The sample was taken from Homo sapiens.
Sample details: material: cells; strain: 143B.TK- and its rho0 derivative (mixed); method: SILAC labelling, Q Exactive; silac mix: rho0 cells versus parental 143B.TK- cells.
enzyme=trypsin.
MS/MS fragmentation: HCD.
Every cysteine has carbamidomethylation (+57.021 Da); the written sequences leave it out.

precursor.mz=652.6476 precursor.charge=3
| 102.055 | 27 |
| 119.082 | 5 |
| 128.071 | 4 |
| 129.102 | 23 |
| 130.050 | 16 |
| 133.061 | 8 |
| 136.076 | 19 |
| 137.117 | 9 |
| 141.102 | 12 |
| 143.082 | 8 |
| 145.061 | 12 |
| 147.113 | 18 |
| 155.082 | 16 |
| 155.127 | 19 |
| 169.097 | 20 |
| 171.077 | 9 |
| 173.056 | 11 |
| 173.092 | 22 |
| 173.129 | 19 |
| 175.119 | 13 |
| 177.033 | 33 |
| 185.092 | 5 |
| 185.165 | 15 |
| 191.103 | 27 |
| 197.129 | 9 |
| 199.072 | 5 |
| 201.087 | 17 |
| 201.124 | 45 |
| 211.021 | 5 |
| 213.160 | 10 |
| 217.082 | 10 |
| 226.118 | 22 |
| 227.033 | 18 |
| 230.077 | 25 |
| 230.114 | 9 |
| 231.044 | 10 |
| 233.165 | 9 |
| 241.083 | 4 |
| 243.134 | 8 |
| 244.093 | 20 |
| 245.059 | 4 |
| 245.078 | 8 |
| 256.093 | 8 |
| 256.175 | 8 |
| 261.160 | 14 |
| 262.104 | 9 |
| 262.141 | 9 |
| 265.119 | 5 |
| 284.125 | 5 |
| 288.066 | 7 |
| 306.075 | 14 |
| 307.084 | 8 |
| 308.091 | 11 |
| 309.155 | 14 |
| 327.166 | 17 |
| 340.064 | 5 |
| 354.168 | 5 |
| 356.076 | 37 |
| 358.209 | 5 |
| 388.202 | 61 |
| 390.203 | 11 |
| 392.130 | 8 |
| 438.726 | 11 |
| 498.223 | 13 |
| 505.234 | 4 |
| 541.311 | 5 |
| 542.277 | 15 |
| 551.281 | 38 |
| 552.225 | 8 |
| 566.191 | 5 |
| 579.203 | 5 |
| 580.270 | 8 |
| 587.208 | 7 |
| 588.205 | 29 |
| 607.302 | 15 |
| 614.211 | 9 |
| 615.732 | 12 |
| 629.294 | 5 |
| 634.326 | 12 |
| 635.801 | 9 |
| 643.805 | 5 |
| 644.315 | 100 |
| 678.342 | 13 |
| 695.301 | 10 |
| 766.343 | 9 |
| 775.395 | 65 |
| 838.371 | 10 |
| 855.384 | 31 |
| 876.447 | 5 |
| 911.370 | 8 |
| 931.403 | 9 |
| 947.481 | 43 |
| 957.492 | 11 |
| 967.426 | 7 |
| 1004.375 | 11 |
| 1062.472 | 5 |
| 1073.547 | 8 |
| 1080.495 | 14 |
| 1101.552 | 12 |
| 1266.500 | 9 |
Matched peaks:
* 147.113 = y1 +K
* 607.302 = y7
* 678.342 = y8 +A
* 775.395 = y9 +P
* 388.202 = y9(2+)
* 876.447 = y10 +T
* 438.726 = y10(2+)
* 947.481 = y11 +A
* 1101.552 = y13 +PG
* 551.281 = y13(2+)
* 855.384 = b9
* 1080.495 = b12 +PGA
* 129.102 = y1-H2O
* 358.209 = y4-H2O
* 542.277 = y13-H2O(2+)
* 695.301 = b7-H2O
* 766.343 = b8-H2O
* 102.055 = a1
* 226.118 = internal APG
* 230.114 = internal GAT
* 244.093 = internal DGA
* 327.166 = internal PGAT
Likeliest peptide: EPLSNDGAAPGATPASGSAASK, 0.90
Formula: C80H130N24O33; Bonds covered: 7 of 21; Source protein: Vacuolar protein sorting-associated protein 11 homolog (VPS11, Q9H270); Organism: Homo sapiens; Order not shown by the fragments: E1-A9, P10-G11, S16-S21